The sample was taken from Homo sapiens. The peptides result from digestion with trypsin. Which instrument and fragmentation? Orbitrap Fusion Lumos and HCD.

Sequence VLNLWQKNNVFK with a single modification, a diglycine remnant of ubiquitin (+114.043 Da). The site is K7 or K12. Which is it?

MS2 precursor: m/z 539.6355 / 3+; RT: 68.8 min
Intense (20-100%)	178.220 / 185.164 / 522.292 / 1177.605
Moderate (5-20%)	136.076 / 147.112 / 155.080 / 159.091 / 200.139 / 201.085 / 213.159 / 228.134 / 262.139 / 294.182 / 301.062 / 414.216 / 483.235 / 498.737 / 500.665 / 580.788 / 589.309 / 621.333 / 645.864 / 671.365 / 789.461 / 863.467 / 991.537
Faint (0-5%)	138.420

When tested against y1 at 147.112 and y2 at 294.182, the placement at K7 holds and the placement at K12 does not. The modification lies on K7, hence VLNLWQK[GG]NNVFK.

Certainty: very high
Fragment matches: 147.112 (y1); 159.091 (immonium W); 185.164 (a2); 200.139 (internal LN-CO); 213.159 (b2); 228.134 (internal LN); 294.182 (y2); 414.216 (internal NLW); 580.788 (y8-NH3(2+)); 589.309 (y8(2+)); 621.333 (y5); 863.467 (y6); 991.537 (y7); 1177.605 (y8)